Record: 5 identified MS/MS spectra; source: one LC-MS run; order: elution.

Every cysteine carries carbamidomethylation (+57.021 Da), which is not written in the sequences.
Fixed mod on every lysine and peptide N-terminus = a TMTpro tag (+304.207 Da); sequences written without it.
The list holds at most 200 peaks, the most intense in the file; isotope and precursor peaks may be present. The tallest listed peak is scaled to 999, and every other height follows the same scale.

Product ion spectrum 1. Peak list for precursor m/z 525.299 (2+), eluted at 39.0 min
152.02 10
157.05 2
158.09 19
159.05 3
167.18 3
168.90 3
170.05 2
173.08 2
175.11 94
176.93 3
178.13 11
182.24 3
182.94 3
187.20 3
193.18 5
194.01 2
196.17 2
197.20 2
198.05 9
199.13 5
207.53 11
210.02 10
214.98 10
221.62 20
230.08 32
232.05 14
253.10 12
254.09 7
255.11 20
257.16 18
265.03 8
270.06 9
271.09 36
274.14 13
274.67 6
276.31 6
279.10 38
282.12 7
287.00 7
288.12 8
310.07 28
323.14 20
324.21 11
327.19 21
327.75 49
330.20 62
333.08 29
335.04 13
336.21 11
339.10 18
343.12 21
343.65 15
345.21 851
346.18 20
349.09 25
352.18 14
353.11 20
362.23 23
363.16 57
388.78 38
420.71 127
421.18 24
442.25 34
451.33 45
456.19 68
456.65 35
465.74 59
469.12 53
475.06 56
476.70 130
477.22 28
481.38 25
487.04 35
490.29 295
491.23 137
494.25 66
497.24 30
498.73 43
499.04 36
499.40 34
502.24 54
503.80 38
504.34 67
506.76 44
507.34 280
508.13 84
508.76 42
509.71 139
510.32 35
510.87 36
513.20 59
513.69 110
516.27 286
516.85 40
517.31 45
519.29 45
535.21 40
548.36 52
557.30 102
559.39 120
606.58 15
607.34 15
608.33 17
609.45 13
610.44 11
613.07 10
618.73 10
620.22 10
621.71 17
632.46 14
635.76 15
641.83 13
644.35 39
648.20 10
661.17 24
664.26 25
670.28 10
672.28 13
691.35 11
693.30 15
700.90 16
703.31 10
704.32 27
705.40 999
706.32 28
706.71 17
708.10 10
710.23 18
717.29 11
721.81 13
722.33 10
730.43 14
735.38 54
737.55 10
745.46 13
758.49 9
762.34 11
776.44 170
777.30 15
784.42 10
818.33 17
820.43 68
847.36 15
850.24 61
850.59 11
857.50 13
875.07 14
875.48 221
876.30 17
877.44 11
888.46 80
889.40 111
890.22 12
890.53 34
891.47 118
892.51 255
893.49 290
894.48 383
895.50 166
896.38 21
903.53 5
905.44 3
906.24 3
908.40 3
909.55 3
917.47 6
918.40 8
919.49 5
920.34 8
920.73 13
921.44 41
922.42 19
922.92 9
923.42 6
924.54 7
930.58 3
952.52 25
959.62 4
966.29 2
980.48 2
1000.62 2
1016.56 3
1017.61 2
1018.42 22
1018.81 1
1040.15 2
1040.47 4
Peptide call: GEVDAVR
Conf.: probable
Identified fragments: 175.11: y(1), 327.19: y(3)-18, 345.21: y(3), 362.23: b(1), 442.25: y(4)-18, 491.23: b(2), 516.27: p-18^2, 559.39: y(5), 705.40: b(4), 706.32: b(4) 13C, 776.44: b(5), 777.30: b(5) 13C, 875.48: b(6), 876.30: b(6) 13C

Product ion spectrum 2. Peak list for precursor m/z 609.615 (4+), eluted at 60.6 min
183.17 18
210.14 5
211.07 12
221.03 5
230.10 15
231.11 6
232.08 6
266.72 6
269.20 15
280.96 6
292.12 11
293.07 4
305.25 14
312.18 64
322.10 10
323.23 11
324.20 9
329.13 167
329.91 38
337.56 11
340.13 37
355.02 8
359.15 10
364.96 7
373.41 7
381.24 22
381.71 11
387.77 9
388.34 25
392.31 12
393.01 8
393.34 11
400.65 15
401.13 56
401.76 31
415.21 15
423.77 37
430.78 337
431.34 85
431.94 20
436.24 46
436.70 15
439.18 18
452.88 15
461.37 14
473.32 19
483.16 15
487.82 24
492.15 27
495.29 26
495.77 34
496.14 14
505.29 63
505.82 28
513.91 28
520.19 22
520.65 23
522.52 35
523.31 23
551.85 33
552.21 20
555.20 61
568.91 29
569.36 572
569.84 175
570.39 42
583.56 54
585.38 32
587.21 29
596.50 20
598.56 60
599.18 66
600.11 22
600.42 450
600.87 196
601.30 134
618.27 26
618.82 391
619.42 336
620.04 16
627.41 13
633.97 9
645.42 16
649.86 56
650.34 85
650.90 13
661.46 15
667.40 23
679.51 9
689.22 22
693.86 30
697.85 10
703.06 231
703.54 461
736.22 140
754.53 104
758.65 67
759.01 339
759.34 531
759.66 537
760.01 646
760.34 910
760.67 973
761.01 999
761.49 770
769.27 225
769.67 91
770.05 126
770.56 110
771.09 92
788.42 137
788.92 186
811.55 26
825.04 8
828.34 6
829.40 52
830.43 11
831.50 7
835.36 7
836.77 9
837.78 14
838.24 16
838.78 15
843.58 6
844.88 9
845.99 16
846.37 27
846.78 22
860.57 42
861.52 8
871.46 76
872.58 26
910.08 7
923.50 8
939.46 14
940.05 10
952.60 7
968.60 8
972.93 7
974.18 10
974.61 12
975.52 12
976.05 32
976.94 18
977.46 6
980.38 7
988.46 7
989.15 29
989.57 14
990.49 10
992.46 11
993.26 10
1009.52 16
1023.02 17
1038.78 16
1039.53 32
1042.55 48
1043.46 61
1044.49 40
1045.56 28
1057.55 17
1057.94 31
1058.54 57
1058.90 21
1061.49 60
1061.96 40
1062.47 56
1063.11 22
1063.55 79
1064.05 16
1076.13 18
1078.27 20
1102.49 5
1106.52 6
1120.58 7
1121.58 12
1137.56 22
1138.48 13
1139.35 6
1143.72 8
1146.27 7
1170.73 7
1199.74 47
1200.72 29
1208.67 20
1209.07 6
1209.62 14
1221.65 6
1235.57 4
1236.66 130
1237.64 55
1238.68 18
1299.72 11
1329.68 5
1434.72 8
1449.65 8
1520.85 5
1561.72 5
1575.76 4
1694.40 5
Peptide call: RVGGATYQVPIEVKPGR
Conf.: confident
Identified fragments: 312.18: y(3)-17, 329.13: y(3), 381.24: y(4)^2, 423.77: b(6)^2, 430.78: y(5)^2, 495.29: y(6)^2, 505.29: b(7)^2, 551.85: y(7)^2, 569.36: b(8)^2, 600.42: y(8)^2, 618.82: b(9)^2, 650.34: y(9)^2, 667.40: b(10)^2, 703.54: b(14)^3, 754.53: b(16)^3, 788.92: b(12)^2, 846.37: b(6), 860.57: y(5), 861.52: y(5) 13C, 1137.56: b(8), 1138.48: b(8) 13C, 1199.74: y(8), 1200.72: y(8) 13C, 1236.66: b(9), 1237.64: b(9) 13C

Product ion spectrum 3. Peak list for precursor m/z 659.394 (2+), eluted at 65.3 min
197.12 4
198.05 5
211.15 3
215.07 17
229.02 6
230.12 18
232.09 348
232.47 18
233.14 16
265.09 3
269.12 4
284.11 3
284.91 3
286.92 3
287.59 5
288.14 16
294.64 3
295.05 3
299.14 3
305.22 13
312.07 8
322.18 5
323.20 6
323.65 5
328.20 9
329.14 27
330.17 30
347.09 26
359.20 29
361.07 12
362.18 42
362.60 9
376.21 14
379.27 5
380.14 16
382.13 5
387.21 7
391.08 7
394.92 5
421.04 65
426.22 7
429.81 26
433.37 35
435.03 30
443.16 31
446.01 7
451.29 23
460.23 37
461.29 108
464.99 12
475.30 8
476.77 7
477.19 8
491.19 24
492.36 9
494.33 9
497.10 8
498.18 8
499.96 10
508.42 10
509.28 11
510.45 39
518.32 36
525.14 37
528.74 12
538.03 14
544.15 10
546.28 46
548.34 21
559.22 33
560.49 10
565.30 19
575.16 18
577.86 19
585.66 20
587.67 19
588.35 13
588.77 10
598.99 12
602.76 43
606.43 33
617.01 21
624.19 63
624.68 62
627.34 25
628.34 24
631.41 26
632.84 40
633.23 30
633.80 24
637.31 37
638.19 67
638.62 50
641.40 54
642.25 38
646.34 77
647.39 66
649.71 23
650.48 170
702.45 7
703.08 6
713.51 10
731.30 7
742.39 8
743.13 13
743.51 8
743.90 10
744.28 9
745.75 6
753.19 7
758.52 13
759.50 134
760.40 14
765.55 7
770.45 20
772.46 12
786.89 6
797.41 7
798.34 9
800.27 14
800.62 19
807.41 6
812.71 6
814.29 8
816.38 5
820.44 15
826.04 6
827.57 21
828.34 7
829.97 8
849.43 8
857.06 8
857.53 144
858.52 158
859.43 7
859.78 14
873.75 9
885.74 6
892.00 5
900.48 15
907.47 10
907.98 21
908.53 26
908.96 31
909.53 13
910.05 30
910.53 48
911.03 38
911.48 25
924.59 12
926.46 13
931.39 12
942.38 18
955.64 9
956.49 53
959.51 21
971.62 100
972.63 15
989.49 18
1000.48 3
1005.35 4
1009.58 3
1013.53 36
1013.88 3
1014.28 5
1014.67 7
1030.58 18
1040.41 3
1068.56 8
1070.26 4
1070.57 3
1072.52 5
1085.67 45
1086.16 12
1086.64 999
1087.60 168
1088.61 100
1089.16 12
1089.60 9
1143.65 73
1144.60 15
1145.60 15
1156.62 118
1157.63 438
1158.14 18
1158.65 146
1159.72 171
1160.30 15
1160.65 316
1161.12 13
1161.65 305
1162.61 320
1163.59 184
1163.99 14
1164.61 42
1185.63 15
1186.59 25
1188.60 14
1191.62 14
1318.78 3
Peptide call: GVGGALVLDGR
Conf.: confident
Identified fragments: 232.09: y(2), 329.14: y(3)-18, 330.17: y(3)-17, 347.09: y(3), 362.18: b(1), 433.37: a(2), 460.23: y(4), 461.29: b(2), 518.32: b(3), 559.22: y(5), 646.34: b(5), 650.48: p-18^2, 759.50: b(6), 760.40: b(6) 13C, 857.53: y(9), 858.52: b(7), 859.43: b(7) 13C, 956.49: y(10), 971.62: b(8), 972.63: b(8) 13C, 1086.64: b(9), 1087.60: b(9) 13C, 1143.65: b(10), 1144.60: b(10) 13C

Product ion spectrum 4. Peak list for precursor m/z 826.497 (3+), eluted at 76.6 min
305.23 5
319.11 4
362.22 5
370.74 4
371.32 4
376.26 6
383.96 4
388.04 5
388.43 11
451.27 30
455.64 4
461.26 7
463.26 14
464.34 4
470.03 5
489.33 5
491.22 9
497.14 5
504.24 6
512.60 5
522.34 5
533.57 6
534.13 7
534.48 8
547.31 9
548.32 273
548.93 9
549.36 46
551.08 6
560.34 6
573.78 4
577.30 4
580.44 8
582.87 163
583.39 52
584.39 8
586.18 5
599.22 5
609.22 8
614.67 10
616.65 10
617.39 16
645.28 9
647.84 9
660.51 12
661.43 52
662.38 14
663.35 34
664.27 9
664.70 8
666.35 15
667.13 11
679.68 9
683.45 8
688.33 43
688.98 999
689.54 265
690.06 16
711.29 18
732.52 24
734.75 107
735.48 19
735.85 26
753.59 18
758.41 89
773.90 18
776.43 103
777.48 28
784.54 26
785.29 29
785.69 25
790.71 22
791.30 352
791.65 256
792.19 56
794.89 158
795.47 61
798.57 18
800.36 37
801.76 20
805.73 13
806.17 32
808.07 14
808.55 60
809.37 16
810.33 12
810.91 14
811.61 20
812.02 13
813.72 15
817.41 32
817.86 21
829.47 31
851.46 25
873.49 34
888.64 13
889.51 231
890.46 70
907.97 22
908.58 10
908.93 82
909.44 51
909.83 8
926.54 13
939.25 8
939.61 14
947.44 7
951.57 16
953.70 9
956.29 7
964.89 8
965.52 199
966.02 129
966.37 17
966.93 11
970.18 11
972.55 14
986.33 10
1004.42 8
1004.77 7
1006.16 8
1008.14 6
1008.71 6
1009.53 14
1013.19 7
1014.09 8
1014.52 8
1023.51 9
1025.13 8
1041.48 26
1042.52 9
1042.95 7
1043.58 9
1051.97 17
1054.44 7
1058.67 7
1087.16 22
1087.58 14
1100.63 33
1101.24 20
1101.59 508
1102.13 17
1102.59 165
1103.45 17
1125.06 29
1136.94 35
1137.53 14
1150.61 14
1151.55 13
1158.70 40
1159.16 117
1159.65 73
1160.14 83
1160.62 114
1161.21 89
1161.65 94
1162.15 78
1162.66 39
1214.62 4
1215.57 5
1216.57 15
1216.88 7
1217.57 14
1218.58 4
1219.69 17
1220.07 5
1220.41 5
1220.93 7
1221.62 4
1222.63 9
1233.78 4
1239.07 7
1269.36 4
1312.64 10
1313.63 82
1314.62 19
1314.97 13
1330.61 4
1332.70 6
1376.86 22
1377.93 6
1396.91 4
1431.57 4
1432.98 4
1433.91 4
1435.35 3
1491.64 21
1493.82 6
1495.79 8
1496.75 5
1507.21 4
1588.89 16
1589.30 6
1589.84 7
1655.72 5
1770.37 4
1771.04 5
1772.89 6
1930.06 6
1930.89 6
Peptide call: GTAELLPDPDKALPK
Conf.: confident
Identified fragments: 451.27: y(1), 548.32: y(2), 582.87: y(5)^2, 661.43: y(3), 662.38: y(3) 13C, 663.35: b(4), 664.27: b(4) 13C, 688.98: y(7)^2, 732.52: y(4), 758.41: b(5)-18, 776.43: b(5), 777.48: b(5) 13C, 794.89: y(9)^2, 851.46: y(10)^2, 873.49: b(11)^2, 889.51: b(6), 890.46: b(6) 13C, 907.97: y(11)^2, 908.93: b(12)^2, 965.52: b(13)^2, 1101.59: b(8), 1313.63: b(10), 1314.62: b(10) 13C, 1376.86: y(7), 1377.93: y(7) 13C

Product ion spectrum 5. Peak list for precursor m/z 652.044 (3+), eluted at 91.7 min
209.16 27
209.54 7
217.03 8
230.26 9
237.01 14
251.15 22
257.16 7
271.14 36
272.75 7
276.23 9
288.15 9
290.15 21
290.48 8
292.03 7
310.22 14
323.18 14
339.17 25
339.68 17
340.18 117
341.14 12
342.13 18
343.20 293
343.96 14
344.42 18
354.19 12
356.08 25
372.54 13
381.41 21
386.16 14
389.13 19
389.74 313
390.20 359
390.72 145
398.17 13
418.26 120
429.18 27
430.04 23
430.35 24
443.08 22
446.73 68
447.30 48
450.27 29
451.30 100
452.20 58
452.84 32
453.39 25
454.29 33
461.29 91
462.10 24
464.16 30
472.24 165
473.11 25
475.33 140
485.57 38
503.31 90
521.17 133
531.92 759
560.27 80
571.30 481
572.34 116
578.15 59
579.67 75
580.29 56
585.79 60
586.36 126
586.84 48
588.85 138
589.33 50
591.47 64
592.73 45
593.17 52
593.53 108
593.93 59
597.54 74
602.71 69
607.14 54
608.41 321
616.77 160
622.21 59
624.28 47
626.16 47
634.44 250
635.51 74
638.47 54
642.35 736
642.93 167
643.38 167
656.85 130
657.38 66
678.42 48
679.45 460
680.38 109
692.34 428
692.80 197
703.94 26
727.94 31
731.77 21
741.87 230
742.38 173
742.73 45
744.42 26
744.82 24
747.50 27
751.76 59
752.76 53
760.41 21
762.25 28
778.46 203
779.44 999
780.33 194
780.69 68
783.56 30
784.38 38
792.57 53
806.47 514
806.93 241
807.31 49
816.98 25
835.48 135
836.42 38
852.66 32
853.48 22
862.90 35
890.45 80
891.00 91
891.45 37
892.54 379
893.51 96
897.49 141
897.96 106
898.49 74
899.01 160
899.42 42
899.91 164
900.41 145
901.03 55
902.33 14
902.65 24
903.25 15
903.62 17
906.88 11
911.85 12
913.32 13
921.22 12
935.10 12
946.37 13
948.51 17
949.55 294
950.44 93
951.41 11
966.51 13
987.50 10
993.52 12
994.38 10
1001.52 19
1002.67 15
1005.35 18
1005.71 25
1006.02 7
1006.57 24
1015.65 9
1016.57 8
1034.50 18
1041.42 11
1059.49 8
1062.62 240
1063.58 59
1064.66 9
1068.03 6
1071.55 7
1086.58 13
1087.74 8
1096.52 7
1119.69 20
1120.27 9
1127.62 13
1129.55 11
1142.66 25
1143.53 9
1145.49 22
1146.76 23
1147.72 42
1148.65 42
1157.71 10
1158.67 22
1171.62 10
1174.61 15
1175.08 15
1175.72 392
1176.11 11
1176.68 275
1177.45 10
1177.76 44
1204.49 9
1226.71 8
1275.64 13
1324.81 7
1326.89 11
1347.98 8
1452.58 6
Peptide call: GVFAVGNLLHAVEPAR
Conf.: confident
Identified fragments: 340.18: b(4)^2, 343.20: y(3), 389.74: b(5)^2, 390.20: y(7)^2, 418.26: b(6)^2, 446.73: y(8)^2, 454.29: y(4)-18, 461.29: b(2), 462.10: b(2) 13C, 472.24: y(4), 473.11: y(4) 13C, 475.33: b(7)^2, 503.31: y(9)^2, 531.92: b(8)^2 or y(15)^3, 560.27: y(10)^2, 571.30: y(5), 572.34: y(5) 13C, 588.85: y(11)^2 or b(9)^2, 608.41: b(3), 638.47: y(12)^2, 642.35: y(6), 656.85: b(10)^2, 679.45: b(4), 680.38: b(4) 13C, 692.34: b(11)^2, 741.87: b(12)^2, 747.50: y(14)^2, 778.46: b(5), 779.44: y(7), 780.33: y(7) 13C, 806.47: b(13)^2, 835.48: b(6), 836.42: b(6) 13C, 891.00: b(15)^2, 892.54: y(8), 893.51: y(8) 13C, 949.55: b(7), 950.44: b(7) 13C, 1005.71: y(9), 1062.62: b(8), 1063.58: b(8) 13C, 1175.72: b(9)

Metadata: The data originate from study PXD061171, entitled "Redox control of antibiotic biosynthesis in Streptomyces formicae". The sample was taken from Streptomyces formicae. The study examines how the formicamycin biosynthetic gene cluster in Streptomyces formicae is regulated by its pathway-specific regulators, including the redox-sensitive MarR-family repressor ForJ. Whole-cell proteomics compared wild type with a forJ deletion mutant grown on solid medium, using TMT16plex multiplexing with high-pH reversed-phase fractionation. Sample details: material: whole-cell biomass; medium: SFM agar; time: 5 days growth. Protein cleavage by trypsin. Instrument: Orbitrap Eclipse (fragmentation by CID). Fragment m/z values are accurate only to about 0.5.